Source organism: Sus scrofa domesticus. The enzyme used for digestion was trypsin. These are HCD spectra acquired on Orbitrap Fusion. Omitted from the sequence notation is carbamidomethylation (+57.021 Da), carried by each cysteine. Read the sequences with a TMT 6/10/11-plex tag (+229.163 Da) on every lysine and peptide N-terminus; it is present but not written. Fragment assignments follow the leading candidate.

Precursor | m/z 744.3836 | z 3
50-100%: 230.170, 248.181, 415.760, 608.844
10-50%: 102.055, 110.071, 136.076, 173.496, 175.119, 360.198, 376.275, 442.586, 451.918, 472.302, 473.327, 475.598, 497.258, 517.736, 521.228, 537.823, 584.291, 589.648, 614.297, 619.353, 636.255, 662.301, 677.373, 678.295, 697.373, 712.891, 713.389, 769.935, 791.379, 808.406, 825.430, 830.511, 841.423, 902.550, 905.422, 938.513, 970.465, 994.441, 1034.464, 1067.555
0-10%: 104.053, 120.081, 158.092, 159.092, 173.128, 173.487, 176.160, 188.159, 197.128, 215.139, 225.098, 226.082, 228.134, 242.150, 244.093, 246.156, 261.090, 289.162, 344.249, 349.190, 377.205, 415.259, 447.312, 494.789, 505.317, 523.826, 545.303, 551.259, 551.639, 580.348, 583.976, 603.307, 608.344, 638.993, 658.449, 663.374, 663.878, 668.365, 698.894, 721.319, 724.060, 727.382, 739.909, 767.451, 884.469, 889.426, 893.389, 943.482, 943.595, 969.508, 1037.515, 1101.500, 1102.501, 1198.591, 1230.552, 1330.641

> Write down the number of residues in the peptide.
Number of residues: 15.

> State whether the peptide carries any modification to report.
No, there is none to report.

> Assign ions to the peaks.
Imm-M: 104.053
Imm-Y: 136.076
y1-NH3: 158.092
Imm-W: 159.092
y1: 175.119
intact tag: 230.170
b4(2+): 415.760
b5(2+): 472.302
y3: 521.228
b6(2+): 537.823
b7(2+): 619.353
y4: 636.255
b10-H2O(2+): 739.909
b4: 830.511
y7: 893.389
b5: 943.595
y8: 994.441

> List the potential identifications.
KGADIMYTGTVDCWR 0.99
Likely co-fragmented peptide: M(ox)EGDLNEMEIQLSHANR, charge 3, m/z 744.69; its peaks: y2 289.162, y3 360.198, y4 497.258, y5 584.291, b4 678.295, y6 697.373, b5 791.379, y7 825.430, b6 905.422, y8 938.513, b7 1034.464, y9 1067.555, y10 1198.591